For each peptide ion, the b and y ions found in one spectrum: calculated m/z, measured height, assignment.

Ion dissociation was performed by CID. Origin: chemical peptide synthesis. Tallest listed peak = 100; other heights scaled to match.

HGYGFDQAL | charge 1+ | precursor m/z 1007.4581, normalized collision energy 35
m/z 331.198 (1.00) [y3];
m/z 358.151 (6.00) [b3];
m/z 415.172 (4.00) [b4];
m/z 446.225 (2.00) [y4];
m/z 562.241 (18.01) [b5];
m/z 593.293 (5.00) [y5];
m/z 650.314 (13.00) [y6];
m/z 677.268 (99.02) [b6];
m/z 805.326 (46.00) [b7];
m/z 813.378 (31.01) [y7];
m/z 870.399 (34.01) [y8];
m/z 876.363 (100.00) [b8]

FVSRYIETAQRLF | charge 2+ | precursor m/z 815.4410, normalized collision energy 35
m/z 247.144 (2.00) [b2];
m/z 279.170 (1.00) [y2];
m/z 334.176 (1.00) [b3];
m/z 435.271 (3.00) [y3];
m/z 490.277 (12.00) [b4];
m/z 534.280 (2.00) [b9²⁺];
m/z 563.330 (5.00) [y4];
m/z 570.806 (2.00) [y9²⁺];
m/z 634.367 (8.00) [y5];
m/z 648.857 (2.00) [y10²⁺];
m/z 653.341 (6.00) [b5];
m/z 676.359 (100.00) [b11²⁺];
m/z 692.373 (7.00) [y11²⁺];
m/z 732.902 (37.01) [b12²⁺];
m/z 735.415 (60.99) [y6];
m/z 741.907 (71.00) [y12²⁺];
m/z 766.425 (16.00) [b6];
m/z 864.457 (17.00) [y7];
m/z 895.467 (58.98) [b7];
m/z 977.541 (17.00) [y8];
m/z 996.515 (9.00) [b8];
m/z 1067.552 (15.00) [b9];
m/z 1140.605 (28.00) [y9];
m/z 1195.611 (10.00) [b10]

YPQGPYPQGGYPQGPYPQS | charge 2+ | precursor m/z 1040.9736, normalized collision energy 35
m/z 331.161 (12.00) [y3];
m/z 543.256 (4.00) [b5];
m/z 591.277 (4.00) [y5];
m/z 648.299 (23.00) [y6];
m/z 706.320 (11.00) [b6];
m/z 873.410 (100.00) [y8];
m/z 931.431 (7.00) [b8];
m/z 988.452 (9.00) [b9];
m/z 1045.474 (1.00) [b10];
m/z 1093.495 (2.00) [y10];
m/z 1150.516 (6.00) [y11];
m/z 1208.537 (96.00) [b11];
m/z 1305.590 (1.00) [b12];
m/z 1375.628 (10.00) [y13];
m/z 1433.648 (30.00) [b13];
m/z 1490.670 (7.00) [b14];
m/z 1692.765 (1.00) [y16];
m/z 1750.786 (25.00) [b16]

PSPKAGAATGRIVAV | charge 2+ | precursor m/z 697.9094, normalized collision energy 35
m/z 282.145 (3.00) [b3];
m/z 410.240 (7.00) [b4];
m/z 481.277 (15.00) [b5];
m/z 497.775 (10.00) [b11²⁺];
m/z 538.298 (5.00) [b6];
m/z 554.317 (13.00) [b12²⁺];
m/z 557.377 (7.00) [y5];
m/z 603.851 (98.00) [b13²⁺];
m/z 605.867 (100.00) [y13²⁺];
m/z 609.336 (10.00) [b7];
m/z 614.398 (17.00) [y6];
m/z 639.370 (77.00) [b14²⁺];
m/z 649.383 (6.00) [y14²⁺];
m/z 680.373 (22.00) [b8];
m/z 715.446 (18.01) [y7];
m/z 781.420 (7.00) [b9];
m/z 786.483 (27.00) [y8];
m/z 838.442 (2.00) [b10];
m/z 857.520 (14.00) [y9];
m/z 914.542 (71.00) [y10];
m/z 985.579 (58.98) [y11];
m/z 994.543 (3.00) [b11];
m/z 1107.627 (2.00) [b12];
m/z 1113.674 (22.00) [y12];
m/z 1206.695 (2.00) [b13];
m/z 1210.727 (37.99) [y13]

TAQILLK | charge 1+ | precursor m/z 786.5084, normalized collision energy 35
m/z 260.197 (6.00) [y2];
m/z 301.151 (27.00) [b3];
m/z 373.281 (37.01) [y3];
m/z 414.235 (52.98) [b4];
m/z 486.365 (24.00) [y4];
m/z 527.319 (100.00) [b5];
m/z 614.424 (14.00) [y5];
m/z 640.403 (56.01) [b6];
m/z 685.461 (4.00) [y6]

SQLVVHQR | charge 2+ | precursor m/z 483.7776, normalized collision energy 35
m/z 175.119 (11.11) [y1];
m/z 216.098 (61.13) [b2];
m/z 303.178 (27.78) [y2];
m/z 319.690 (5.55) [y5²⁺];
m/z 329.182 (61.13) [b3];
m/z 376.232 (61.13) [y6²⁺];
m/z 396.722 (11.11) [b7²⁺];
m/z 428.250 (38.89) [b4];
m/z 440.236 (72.22) [y3];
m/z 527.319 (11.11) [b5];
m/z 539.305 (100.00) [y4];
m/z 638.373 (88.87) [y5];
m/z 664.378 (22.22) [b6];
m/z 751.457 (77.78) [y6];
m/z 792.436 (11.11) [b7]

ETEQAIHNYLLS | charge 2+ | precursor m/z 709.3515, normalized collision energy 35
m/z 219.134 (4.00) [y2];
m/z 529.785 (2.00) [y9²⁺];
m/z 543.746 (13.00) [b9²⁺];
m/z 559.236 (1.00) [b5];
m/z 600.288 (62.99) [b10²⁺];
m/z 609.324 (2.00) [y5];
m/z 656.830 (100.00) [b11²⁺];
m/z 672.320 (8.00) [b6];
m/z 746.383 (4.00) [y6];
m/z 809.379 (2.00) [b7];
m/z 930.504 (2.00) [y8];
m/z 1058.563 (1.00) [y9];
m/z 1086.485 (6.00) [b9];
m/z 1199.569 (24.00) [b10]

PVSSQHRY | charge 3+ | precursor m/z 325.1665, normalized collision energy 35
m/z 169.595 (22.00) [y2²⁺];
m/z 182.081 (2.00) [y1];
m/z 197.128 (9.00) [b2];
m/z 238.124 (7.00) [y3²⁺];
m/z 284.160 (2.00) [b3];
m/z 302.154 (2.00) [y4²⁺];
m/z 318.659 (7.00) [b6²⁺];
m/z 338.182 (9.00) [y2];
m/z 345.670 (5.00) [y5²⁺];
m/z 371.193 (5.00) [b4];
m/z 389.186 (100.00) [y6²⁺];
m/z 396.709 (4.00) [b7²⁺];
m/z 438.720 (60.99) [y7²⁺];
m/z 475.241 (14.00) [y3];
m/z 603.300 (2.00) [y4]

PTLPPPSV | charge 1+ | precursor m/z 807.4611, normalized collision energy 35
m/z 302.171 (5.00) [y3];
m/z 399.224 (17.00) [y4];
m/z 496.277 (100.00) [y5];
m/z 609.361 (5.00) [y6];
m/z 690.382 (4.00) [b7]

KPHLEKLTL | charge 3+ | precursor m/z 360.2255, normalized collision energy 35
m/z 132.102 (12.00) [y1];
m/z 226.155 (28.00) [b2];
m/z 233.150 (2.00) [y2];
m/z 303.174 (2.00) [b5²⁺];
m/z 346.234 (13.00) [y3];
m/z 358.731 (5.00) [y6²⁺];
m/z 423.763 (2.00) [b7²⁺];
m/z 427.261 (60.99) [y7²⁺];
m/z 474.329 (28.00) [y4];
m/z 476.298 (100.00) [b4];
m/z 603.371 (9.00) [y5];
m/z 605.341 (2.00) [b5];
m/z 716.455 (3.00) [y6]

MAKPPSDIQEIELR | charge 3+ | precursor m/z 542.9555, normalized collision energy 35
m/z 175.119 (10.00) [y1];
m/z 203.085 (8.00) [b2];
m/z 265.668 (1.00) [y4²⁺];
m/z 288.203 (22.00) [y2];
m/z 330.190 (2.00) [y5²⁺];
m/z 331.180 (8.00) [b3];
m/z 364.176 (11.00) [b7²⁺];
m/z 394.219 (28.00) [y6²⁺];
m/z 417.246 (40.99) [y3];
m/z 420.718 (37.01) [b8²⁺];
m/z 428.233 (3.00) [b4];
m/z 450.761 (17.00) [y7²⁺];
m/z 484.747 (49.00) [b9²⁺];
m/z 508.275 (4.00) [y8²⁺];
m/z 525.285 (18.01) [b5];
m/z 530.330 (66.02) [y4];
m/z 549.268 (4.00) [b10²⁺];
m/z 600.317 (3.00) [y10²⁺];
m/z 605.810 (12.00) [b11²⁺];
m/z 612.317 (4.00) [b6];
m/z 648.843 (23.00) [y11²⁺];
m/z 659.372 (100.00) [y5];
m/z 670.332 (9.00) [b12²⁺];
m/z 712.891 (52.00) [y12²⁺];
m/z 726.874 (2.00) [b13²⁺];
m/z 727.344 (33.01) [b7];
m/z 748.409 (60.99) [y13²⁺];
m/z 787.431 (58.01) [y6];
m/z 840.428 (42.99) [b8];
m/z 900.515 (3.00) [y7];
m/z 968.487 (6.00) [b9];
m/z 1097.530 (2.00) [b10]

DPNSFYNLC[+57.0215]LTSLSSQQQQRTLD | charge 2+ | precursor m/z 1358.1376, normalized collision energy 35
m/z 504.278 (6.00) [y4];
m/z 561.230 (3.00) [b5];
m/z 632.336 (7.00) [y5];
m/z 724.294 (12.00) [b6];
m/z 760.395 (10.00) [y6];
m/z 802.916 (2.00) [y14²⁺];
m/z 838.337 (9.00) [b7];
m/z 882.931 (1.00) [y15²⁺];
m/z 888.453 (16.00) [y7];
m/z 951.421 (24.00) [b8];
m/z 996.494 (2.00) [y17²⁺];
m/z 1016.512 (10.00) [y8];
m/z 1078.026 (3.00) [y18²⁺];
m/z 1103.544 (42.99) [y9];
m/z 1111.451 (13.00) [b9];
m/z 1151.560 (3.00) [y19²⁺];
m/z 1184.553 (9.00) [b20²⁺];
m/z 1190.576 (100.00) [y10];
m/z 1195.076 (3.00) [y20²⁺];
m/z 1224.535 (17.00) [b10];
m/z 1235.077 (7.00) [b21²⁺];
m/z 1252.098 (6.00) [y21²⁺];
m/z 1291.619 (43.99) [b22²⁺];
m/z 1300.624 (12.00) [y22²⁺];
m/z 1303.660 (18.99) [y11];
m/z 1325.583 (12.00) [b11];
m/z 1390.692 (60.01) [y12];
m/z 1412.615 (5.00) [b12];
m/z 1491.740 (50.00) [y13];
m/z 1525.699 (16.00) [b13];
m/z 1604.824 (26.00) [y14];
m/z 1612.731 (8.00) [b14];
m/z 1699.763 (2.00) [b15];
m/z 1764.854 (42.99) [y15];
m/z 1827.822 (4.00) [b16];
m/z 1877.939 (14.00) [y16];
m/z 1955.880 (4.00) [b17];
m/z 1991.981 (17.00) [y17]